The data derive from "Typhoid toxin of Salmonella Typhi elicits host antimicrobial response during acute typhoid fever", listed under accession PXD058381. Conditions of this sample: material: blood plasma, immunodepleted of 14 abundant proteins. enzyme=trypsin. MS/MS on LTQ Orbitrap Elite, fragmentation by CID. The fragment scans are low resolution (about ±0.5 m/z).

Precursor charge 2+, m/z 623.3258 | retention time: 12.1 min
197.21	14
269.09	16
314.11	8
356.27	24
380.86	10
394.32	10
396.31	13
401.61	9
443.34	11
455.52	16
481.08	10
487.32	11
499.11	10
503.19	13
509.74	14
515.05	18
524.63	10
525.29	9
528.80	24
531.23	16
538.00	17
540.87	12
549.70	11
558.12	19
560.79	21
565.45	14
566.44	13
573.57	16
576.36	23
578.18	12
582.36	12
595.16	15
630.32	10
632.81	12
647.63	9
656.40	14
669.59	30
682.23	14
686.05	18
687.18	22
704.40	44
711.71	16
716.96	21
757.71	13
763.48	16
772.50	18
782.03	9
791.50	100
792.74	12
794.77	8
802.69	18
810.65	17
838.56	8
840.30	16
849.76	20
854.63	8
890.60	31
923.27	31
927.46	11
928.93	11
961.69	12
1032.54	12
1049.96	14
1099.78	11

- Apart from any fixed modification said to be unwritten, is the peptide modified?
  Negative.

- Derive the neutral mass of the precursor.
  The value is 1244.637 Da, the product of (m/z − 1.00728) and 2.

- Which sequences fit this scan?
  {"AAAAAVSGSAAAEAK": 0.99}

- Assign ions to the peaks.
  647.63 -> y7, 704.40 -> y8, 791.50 -> y9, 396.31 -> y9^2, 890.60 -> y10, 961.69 -> y11, 1032.54 -> y12, 356.27 -> b5, 455.52 -> b6, 1099.78 -> b14

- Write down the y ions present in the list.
  y7, y8, y9, y10, y11 and y12.

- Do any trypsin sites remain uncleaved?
  Missed sites: 0.

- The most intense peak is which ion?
  Ion y9 is the peak at m/z 791.50: the last 9 residues (SGSAAAEAK), charge 1+.